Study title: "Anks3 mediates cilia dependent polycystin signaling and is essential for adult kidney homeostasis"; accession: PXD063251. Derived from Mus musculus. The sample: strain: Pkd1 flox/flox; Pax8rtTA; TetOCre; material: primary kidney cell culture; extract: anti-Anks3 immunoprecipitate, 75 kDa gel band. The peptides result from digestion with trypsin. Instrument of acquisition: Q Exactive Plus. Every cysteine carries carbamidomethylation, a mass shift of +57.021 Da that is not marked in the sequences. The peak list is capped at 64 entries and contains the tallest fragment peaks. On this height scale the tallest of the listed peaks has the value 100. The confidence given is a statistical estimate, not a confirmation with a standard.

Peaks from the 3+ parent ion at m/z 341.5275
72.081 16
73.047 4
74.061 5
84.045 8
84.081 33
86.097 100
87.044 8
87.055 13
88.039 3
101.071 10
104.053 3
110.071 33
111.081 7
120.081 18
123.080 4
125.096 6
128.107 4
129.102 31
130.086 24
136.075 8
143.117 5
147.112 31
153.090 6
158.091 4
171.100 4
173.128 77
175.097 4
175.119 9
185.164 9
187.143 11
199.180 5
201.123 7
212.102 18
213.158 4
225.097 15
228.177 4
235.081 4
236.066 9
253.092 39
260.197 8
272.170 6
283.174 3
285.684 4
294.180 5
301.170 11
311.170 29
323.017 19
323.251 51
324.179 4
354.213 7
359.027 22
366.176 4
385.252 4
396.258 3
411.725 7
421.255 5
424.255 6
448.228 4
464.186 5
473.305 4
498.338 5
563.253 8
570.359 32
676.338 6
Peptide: SLDHPNVLK (0.98)
Modified residues: none; Monoisotopic mass: 1021.5556 Da; Error: +4.9 ppm; Bond coverage: 6 of 8; From protein: LIM domain kinase 2 (Limk2, O54785); Neutral mass: 1021.561 Da
Fragment matches:
  72.081 immonium V
  74.061 y1(2+)
  84.081 immonium K-NH3
  86.097 immonium L/I
  87.055 immonium N
  88.039 immonium D
  110.071 immonium H
  129.102 y1-H2O
  130.086 y1-NH3
  147.112 y1
  173.128 a2
  185.164 VL-CO internal
  201.123 b2
  212.102 PN internal
  213.158 VL internal
  225.097 DH-CO internal
  253.092 DH internal
  260.197 y2
  285.684 y5(2+)
  311.170 PNV internal
  354.213 y6(2+)
  366.176 LDH internal
  411.725 y7(2+)
  424.255 PNVL internal
  448.228 HPNV internal
  464.186 DHPN internal
  473.305 y4
  570.359 y5